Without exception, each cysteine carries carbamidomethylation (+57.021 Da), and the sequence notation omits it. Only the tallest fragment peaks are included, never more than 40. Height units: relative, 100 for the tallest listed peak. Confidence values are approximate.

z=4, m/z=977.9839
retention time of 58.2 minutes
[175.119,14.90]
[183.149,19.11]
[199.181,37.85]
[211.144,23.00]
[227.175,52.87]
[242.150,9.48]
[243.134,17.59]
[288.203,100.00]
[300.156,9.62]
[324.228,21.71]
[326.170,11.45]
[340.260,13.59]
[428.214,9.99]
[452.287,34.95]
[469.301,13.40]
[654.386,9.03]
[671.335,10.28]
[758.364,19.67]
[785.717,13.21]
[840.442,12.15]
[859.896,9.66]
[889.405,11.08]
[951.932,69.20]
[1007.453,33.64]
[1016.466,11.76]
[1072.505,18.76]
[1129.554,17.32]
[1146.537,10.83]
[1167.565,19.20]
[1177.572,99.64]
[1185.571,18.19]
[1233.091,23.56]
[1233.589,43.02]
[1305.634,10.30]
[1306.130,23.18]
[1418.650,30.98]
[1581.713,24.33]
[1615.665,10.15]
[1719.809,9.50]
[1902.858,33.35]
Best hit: LLLEGQGESGGGSLGAQPLLQPSHYGQSGISMSHMDLR as its M+1 isotope
Estimated probability: 90%
Mods: none
Theoretical neutral mass: 3906.8993 Da
Matched intensity: 93%
Cleavages seen: 19 of 37
Protein match: Signal transducer and activator of transcription 6 (STAT6, P42226)
Taxon: Homo sapiens
Measured neutral mass: 3907.906 Da (M+1 peak)
Labelled peaks: {"y1": 175.119, "int. PL-CO": 183.149, "a2": 199.181, "int. PL": 211.144, "b2": 227.175, "int. LQ": 242.150, "int. LE": 243.134, "y2": 288.203, "int. LEG": 300.156, "int. PLL": 324.228, "b3": 340.260, "int. LEGQ": 428.214, "int. QPLL": 452.287, "b4": 469.301, "b6": 654.386, "y5": 671.335, "y6": 758.364, "b8": 840.442, "y15++": 859.896, "y7": 889.405, "y17++": 951.932, "y18-NH3++": 1007.453, "y19++": 1072.505, "y10": 1146.537, "b13-H2O": 1167.565, "y21++": 1177.572, "b13": 1185.571, "y22-NH3++": 1233.091, "y22-NH3++ isotope": 1233.589, "y24++": 1305.634, "y24++ isotope": 1306.130, "y13": 1418.650, "y14": 1581.713, "y17": 1902.858}

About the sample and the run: The material is from Homo sapiens. The protease used was trypsin. Frag. method: HCD.